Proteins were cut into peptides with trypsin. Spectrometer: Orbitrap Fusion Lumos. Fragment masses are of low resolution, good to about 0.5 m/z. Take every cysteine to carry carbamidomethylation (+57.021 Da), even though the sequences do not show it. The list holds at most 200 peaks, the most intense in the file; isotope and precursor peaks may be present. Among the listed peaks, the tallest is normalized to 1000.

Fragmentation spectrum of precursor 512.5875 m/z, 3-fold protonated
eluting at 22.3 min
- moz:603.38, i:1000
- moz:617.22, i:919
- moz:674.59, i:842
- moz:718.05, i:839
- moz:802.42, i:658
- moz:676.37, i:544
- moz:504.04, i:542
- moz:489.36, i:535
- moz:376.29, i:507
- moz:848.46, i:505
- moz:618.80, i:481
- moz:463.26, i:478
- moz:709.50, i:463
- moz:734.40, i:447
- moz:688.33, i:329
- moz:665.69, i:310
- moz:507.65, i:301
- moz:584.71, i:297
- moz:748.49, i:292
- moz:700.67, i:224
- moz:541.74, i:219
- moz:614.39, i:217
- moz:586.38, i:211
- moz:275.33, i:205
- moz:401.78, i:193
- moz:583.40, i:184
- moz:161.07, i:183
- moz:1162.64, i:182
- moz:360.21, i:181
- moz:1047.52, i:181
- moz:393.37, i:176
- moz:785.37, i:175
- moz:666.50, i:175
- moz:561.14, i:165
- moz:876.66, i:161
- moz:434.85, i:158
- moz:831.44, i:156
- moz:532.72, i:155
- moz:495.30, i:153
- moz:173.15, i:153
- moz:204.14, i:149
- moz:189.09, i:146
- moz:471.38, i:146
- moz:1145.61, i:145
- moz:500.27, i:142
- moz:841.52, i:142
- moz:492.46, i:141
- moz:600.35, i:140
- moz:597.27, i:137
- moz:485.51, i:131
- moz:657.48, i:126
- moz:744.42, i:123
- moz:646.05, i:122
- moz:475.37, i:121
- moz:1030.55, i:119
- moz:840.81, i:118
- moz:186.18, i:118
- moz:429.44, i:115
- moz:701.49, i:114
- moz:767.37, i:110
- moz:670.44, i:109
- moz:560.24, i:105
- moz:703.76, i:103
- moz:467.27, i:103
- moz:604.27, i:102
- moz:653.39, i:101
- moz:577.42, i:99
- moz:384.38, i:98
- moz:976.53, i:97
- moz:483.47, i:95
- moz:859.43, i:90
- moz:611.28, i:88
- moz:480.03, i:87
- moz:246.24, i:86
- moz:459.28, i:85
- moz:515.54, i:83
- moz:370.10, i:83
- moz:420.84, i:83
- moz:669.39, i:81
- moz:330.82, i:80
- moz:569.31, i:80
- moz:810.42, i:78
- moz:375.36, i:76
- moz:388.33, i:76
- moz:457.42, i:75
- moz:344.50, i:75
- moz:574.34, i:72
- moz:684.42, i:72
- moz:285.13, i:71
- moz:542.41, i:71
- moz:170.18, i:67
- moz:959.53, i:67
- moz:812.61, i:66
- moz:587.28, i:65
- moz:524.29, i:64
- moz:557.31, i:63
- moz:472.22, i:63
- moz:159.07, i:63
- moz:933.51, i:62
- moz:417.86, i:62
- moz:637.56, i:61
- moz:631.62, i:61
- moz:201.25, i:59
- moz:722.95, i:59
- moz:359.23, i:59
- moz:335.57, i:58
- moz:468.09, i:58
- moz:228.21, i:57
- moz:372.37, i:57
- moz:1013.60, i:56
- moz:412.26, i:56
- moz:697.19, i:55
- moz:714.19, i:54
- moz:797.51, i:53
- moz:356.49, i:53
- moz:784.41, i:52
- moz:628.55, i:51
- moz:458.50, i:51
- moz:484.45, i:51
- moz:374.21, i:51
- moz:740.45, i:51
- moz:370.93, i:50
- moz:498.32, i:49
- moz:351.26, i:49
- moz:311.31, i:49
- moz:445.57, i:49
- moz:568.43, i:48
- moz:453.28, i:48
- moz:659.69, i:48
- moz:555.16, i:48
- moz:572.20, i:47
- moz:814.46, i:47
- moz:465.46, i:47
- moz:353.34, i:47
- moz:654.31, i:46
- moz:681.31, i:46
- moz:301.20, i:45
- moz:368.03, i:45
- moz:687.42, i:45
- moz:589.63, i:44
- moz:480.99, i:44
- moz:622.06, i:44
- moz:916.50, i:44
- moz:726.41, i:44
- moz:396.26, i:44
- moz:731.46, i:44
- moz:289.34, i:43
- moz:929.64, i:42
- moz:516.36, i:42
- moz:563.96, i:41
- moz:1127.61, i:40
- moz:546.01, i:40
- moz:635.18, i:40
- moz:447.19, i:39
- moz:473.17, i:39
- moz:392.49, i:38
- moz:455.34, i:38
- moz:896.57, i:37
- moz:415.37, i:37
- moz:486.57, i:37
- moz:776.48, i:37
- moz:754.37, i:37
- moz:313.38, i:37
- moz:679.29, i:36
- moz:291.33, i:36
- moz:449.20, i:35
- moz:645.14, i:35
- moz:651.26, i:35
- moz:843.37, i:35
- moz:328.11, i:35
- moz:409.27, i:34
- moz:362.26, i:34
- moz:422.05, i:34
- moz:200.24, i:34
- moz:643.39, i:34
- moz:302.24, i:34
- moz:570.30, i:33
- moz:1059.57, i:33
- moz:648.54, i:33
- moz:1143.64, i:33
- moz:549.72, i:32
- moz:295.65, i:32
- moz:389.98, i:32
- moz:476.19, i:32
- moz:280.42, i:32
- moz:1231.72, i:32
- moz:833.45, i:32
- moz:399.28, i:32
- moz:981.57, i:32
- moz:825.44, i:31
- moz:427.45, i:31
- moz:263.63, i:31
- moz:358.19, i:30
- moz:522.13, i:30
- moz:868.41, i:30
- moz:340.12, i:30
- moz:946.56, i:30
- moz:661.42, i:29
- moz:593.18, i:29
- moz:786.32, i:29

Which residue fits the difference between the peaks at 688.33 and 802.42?
The peaks are 114.09 apart, matching asparagine (N) with residue mass 114.04.

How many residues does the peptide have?
The peptide is 15 residues long.

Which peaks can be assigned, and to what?
161.07 a2, 186.18 y2-H2O, 189.09 b2, 204.14 y2, 246.24 b3, 275.33 y3, 374.21 b4, 376.29 y4, 401.78 b8^2, 467.27 b9^2, 471.38 y5-H2O, 489.36 y5, 560.24 b6, 586.38 y6-NH3, 587.28 y6-NH3 isotope, 603.38 y6, 604.27 y6 isotope, 646.05 y12^2, 674.59 y13^2, 688.33 b7, 718.05 y14^2, 734.40 y7, 802.42 b8, 831.44 y8-NH3, 848.46 y8, 933.51 b9, 976.53 y9, 1047.52 y10 or b10, 1145.61 y11-NH3, 1162.64 y11

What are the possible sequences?
TSGKDAQNMNITAGK (confidence 0.99)

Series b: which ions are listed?
b2, b3, b4, b6, b7, b8 and b9.

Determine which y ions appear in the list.
y2, y3, y4, y5, y6, y7, y8, y9, y11, y12, y13 and y14.

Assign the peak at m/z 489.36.
The ion y5 gives the peak at m/z 489.36; it corresponds to the last 5 residues (ITAGK), charge 1+.